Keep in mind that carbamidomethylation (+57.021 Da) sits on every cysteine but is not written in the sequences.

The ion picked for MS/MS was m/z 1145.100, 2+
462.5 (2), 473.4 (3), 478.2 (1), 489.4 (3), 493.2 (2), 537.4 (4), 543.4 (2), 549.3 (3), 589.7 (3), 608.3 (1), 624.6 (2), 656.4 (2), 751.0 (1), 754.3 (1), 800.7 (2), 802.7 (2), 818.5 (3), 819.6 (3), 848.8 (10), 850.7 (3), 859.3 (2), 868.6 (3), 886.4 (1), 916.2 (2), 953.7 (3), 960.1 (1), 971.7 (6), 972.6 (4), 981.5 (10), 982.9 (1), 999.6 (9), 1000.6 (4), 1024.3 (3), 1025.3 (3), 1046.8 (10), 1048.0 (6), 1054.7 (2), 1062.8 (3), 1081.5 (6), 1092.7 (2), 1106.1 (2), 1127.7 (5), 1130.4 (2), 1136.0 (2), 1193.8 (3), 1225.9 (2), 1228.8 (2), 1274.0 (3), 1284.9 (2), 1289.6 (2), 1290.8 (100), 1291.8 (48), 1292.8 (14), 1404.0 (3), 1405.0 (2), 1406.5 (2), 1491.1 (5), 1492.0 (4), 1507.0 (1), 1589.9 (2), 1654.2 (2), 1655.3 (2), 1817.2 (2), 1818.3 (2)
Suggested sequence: FPLDYYSIPFPTPTTPLTGR(+6.02) (confidence 0.99)
Mods: a heavy SILAC label on R20
Formula: C104[13C]6H159N23O30
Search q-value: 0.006
Organism: Homo sapiens
Observed mass: 2288.185 Da
Ions assigned:
1290.8 → y_12+
1291.8 → y_12+ iso1
981.5 → b_8-H2O+
1046.8 → y_10+
848.8 → y_8+
999.6 → b_8+
1048.0 → y_10+ iso1
971.7 → a_8+
1491.1 → y_14+
1492.0 → y_14+ iso1
1000.6 → b_8+ iso1
1404.0 → y_13+
1062.8 → y_19-H2O++
1274.0 → y_12-NH3+
1193.8 → y_11+
868.6 → b_7-H2O+
473.4 → b_4+
1654.2 → y_15+
1225.9 → b_10-H2O+
1817.2 → y_16+
1405.0 → y_13+ iso1
1818.3 → y_16+ iso1
1655.3 → y_15+ iso1

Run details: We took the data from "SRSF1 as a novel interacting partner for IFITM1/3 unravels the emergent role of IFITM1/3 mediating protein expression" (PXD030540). organism=Homo sapiens. Streptavidin pull-down of SBP-IFITM1 or empty SBP vector from SILAC-labelled SiHa cells; light and heavy eluates mixed; FASP trypsin digestion; C18 desalting; nano-LC C18 (50 cm) Orbitrap Elite Top20 DDA. Experimental condition: strain: SiHa; material: cell lysate streptavidin pull-down eluate; time: 24 h after transfection; extract: streptavidin affinity purification; silac mix: SBP-IFITM1 pull-down vs SBP-empty vector pull-down. Peptides were produced with trypsin as the protease. The fragmentation method was CID, and the measurements were made on LTQ Orbitrap Elite. Fragment tolerance: 0.5 m/z.